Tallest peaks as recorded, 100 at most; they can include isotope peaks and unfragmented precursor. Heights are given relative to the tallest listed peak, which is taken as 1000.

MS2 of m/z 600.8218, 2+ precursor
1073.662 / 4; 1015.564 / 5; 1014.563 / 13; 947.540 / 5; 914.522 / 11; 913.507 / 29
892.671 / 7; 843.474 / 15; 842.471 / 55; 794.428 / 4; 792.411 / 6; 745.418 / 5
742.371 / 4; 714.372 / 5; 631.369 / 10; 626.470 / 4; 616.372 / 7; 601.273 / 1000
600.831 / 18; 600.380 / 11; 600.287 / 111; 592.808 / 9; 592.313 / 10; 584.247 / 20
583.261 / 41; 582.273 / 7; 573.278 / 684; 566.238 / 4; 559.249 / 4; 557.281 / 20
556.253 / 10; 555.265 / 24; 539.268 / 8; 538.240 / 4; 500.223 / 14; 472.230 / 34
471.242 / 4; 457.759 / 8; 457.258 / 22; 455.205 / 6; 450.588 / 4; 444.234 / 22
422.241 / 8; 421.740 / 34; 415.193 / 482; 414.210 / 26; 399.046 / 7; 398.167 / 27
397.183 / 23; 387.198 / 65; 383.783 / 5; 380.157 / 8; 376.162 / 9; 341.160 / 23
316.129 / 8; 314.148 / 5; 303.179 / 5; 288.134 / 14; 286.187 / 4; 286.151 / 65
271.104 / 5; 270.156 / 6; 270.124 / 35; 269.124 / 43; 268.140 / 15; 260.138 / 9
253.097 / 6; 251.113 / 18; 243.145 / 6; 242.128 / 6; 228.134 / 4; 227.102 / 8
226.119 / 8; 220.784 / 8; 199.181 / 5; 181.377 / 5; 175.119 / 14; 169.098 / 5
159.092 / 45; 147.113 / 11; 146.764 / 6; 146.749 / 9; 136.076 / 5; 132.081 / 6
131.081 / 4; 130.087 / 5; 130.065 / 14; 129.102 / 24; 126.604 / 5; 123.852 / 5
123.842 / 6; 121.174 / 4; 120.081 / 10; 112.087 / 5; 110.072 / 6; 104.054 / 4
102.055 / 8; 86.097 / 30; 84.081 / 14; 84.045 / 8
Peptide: WTAPEALREK
Posterior probability: 0.90
PTMs: none; Chemical formula: C54H85N15O16; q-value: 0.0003; Source protein: Tyrosine-protein kinase CSK (CSK, P41240); Organism: Homo sapiens; Precursor neutral mass: 1199.629 Da
Interpreted peaks: y1 = 147.113; y5 = 616.372; y6 = 745.418; y7 = 842.471; y7²⁺ = 421.740; y8 = 913.507; y8²⁺ = 457.258; y9 = 1014.563; b2 = 288.134; y1-H2O = 129.102; y1-NH3 = 130.087; b2-H2O = 270.124; b3-H2O = 341.160; a2 = 260.138; prec-NH3²⁺ = 592.313; E-H2O immonium = 84.045; K-NH3 immonium = 84.081; L/I immonium = 86.097; E immonium = 102.055; R-NH3 immonium = 112.087; W immonium = 159.092; y7²⁺ M+1 = 422.241; y8²⁺ M+1 = 457.759; y7 M+1 = 843.474; y9 M+1 = 1015.564

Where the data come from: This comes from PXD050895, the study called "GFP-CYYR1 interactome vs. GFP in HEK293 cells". Taxonomy: Homo sapiens. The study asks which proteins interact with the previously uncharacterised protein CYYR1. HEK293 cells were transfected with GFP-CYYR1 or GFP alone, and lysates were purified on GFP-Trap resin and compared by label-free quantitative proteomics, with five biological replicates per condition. The sample: strain: HEK293; material: cell lysate; extract: GFP-Trap affinity pull-down. The protease used was trypsin. Instrument: Q Exactive HF-X (fragmentation by HCD).